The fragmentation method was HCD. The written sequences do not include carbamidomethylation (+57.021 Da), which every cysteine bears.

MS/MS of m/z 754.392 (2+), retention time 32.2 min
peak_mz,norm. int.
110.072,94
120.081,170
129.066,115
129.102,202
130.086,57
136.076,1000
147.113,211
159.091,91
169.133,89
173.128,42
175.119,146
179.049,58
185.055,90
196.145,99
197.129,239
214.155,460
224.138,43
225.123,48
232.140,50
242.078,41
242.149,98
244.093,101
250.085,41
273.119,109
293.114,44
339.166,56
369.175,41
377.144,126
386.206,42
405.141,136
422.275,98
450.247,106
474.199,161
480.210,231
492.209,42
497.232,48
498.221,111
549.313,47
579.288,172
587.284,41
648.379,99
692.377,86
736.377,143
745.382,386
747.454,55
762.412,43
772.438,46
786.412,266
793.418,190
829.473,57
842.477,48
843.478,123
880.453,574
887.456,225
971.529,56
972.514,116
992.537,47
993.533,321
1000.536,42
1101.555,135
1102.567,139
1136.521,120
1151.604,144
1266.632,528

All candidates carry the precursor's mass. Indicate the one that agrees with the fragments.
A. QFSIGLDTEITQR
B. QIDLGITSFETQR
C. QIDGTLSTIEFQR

The answer is QIDGTLSTIEFQR, option C.

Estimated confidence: very high
Labelled peaks:
| m/z | ion |
|---|---|
| 120.081 | imm. F |
| 175.119 | y1 |
| 214.155 | a2 |
| 224.138 | b2-H2O |
| 225.123 | b2-NH3 |
| 242.149 | b2 |
| 339.166 | b3-H2O |
| 450.247 | y3 |
| 497.232 | b5-H2O |
| 498.221 | b5-NH3 |
| 579.288 | y4 |
| 692.377 | y5 |
| 745.382 | prec-H2O^2 |
| 793.418 | y6 |
| 880.453 | y7 |
| 993.533 | y8 |
| 1151.604 | y10 |
| 1266.632 | y11 |